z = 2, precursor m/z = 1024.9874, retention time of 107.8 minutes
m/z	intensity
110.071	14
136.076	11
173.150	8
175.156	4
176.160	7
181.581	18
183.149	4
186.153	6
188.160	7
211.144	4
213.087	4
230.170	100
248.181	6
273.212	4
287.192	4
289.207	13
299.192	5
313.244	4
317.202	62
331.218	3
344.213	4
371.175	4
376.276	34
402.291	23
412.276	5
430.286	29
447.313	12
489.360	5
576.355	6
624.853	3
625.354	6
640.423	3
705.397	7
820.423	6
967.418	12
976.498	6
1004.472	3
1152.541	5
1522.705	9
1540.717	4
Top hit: [TMT6plex]-SIPLC[Carbamidomethyl]FS[Phospho]DDEEAK[TMT6plex]
Estimated confidence: 99%
Competing matches: none close
Modifications: a TMT 6/10/11-plex tag on the N-terminus, carbamidomethylation on C5, phosphorylation on S7 and a TMT 6/10/11-plex tag on K13
Calculated monoisotopic mass: 2047.9579 Da
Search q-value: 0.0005
Peak identities: y1 376.276, y2 447.313, y3 576.355, y4 705.397, y5 820.423, b1 317.202, b2 430.286, b4 640.423, y7-98 1004.472, b2-18 412.276, a1 289.207, a2 402.291, IP-28 internal 183.149, IP internal 211.144, PLC[Carbamidomethyl] internal 371.175, intact tag 230.170

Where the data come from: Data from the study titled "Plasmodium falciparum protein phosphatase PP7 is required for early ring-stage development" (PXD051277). Source species: Plasmodium falciparum 3D7. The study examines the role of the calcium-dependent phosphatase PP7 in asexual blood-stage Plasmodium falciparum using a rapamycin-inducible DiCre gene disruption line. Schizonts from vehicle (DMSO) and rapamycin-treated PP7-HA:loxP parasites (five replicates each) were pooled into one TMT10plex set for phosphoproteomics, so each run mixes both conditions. Sample conditions: strain: 3D7 DiCre PP7-HA:loxP; material: schizonts (saponin-lysed parasite pellet); medium: RPMI 1640 with Albumax II in human erythrocytes; extract: SMOAC phosphopeptide enrichment, basic reversed-phase fractionation; tmt channels: vehicle (DMSO) vs rapamycin-induced PP7 disruption, 5 each; fraction: fraction 4. The protein sample was treated with trypsin for digestion. Measured on Orbitrap Eclipse (HCD).